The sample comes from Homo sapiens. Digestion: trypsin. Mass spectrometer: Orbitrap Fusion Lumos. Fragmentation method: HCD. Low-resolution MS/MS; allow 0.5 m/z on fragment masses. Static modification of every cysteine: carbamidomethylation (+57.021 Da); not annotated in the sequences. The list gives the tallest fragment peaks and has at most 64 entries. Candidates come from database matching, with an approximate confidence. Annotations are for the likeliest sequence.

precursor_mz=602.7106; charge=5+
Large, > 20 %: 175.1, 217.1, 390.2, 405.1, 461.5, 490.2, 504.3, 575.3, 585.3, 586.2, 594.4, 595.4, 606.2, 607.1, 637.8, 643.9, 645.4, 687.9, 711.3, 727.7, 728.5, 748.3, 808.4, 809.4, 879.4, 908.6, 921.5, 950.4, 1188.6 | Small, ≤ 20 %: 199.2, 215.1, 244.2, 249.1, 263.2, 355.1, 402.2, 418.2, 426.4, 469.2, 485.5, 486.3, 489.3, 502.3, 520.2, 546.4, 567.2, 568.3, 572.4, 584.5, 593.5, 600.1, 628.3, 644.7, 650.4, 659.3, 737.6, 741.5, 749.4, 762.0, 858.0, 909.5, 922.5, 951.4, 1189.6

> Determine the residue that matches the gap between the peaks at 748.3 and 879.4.
The distance between the peaks is 131.1, which fits the residue mass of methionine (M), 131.0.

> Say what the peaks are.
175.1 y1, 418.2 y3, 486.3 b4-18, 504.3 b4, 546.4 y9(2+), 606.2 y15(3+), 628.3 y5-17, 643.9 y16(3+), 645.4 y5, 659.3 y11(2+), 711.3 y18(3+), 727.7 y12(2+), 748.3 b6, 749.4 b6 13C, 808.4 y6, 809.4 y6 13C, 858.0 y14(2+), 879.4 b7, 908.6 y15(2+), 921.5 y7, 922.5 y7 13C, 950.4 b8, 1188.6 y10, 1189.6 y10 13C

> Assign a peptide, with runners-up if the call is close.
1. FDKIEDMAMLTFLHEPAVLYNLKDR | 0.99